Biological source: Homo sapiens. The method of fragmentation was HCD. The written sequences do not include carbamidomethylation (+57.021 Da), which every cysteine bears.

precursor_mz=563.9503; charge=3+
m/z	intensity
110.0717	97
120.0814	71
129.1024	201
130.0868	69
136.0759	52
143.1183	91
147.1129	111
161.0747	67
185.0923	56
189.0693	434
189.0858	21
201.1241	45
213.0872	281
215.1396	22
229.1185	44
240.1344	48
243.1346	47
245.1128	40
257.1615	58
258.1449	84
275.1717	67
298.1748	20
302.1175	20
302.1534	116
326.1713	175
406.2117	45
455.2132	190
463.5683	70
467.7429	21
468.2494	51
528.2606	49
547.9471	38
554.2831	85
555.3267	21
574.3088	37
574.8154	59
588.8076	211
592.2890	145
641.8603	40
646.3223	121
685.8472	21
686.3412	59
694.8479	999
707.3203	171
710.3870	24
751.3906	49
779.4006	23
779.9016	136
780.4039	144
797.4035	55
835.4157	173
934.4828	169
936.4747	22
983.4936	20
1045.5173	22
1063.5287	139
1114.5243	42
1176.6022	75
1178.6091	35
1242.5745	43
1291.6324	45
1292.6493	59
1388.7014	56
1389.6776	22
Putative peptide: MGLPDLEVKDWMQK (secure)
Modifications: none | Protein's organism: Homo sapiens | Neutral mass: 1688.829 Da | Order not fixed by the main ion series: none
Ions assigned:
m/z 147.1129: y1
m/z 275.1717: y2
m/z 406.2117: y3
m/z 592.2890: y4
m/z 707.3203: y5
m/z 835.4157: y6
m/z 934.4828: y7
m/z 467.7429: y7(2+)
m/z 1063.5287: y8
m/z 1176.6022: y9
m/z 588.8076: y9(2+)
m/z 1291.6324: y10
m/z 646.3223: y10(2+)
m/z 1388.7014: y11
m/z 694.8479: y11(2+)
m/z 463.5683: y11(3+)
m/z 751.3906: y12(2+)
m/z 779.9016: y13(2+)
m/z 189.0693: b2
m/z 302.1534: b3
m/z 129.1024: y1-H2O
m/z 130.0868: y1-NH3
m/z 257.1615: y2-H2O
m/z 258.1449: y2-NH3
m/z 1045.5173: y8-H2O
m/z 685.8472: y11-H2O(2+)
m/z 686.3412: y11-NH3(2+)
m/z 161.0747: a2
m/z 185.0923: internal PD-CO
m/z 201.1241: internal DL-CO
m/z 213.0872: internal PD
m/z 215.1396: internal LE-CO
m/z 229.1185: internal DL
m/z 243.1346: internal LE
m/z 326.1713: internal LPD
m/z 455.2132: internal PDLE
m/z 554.2831: internal PDLEV
m/z 780.4039: y13(2+) iso1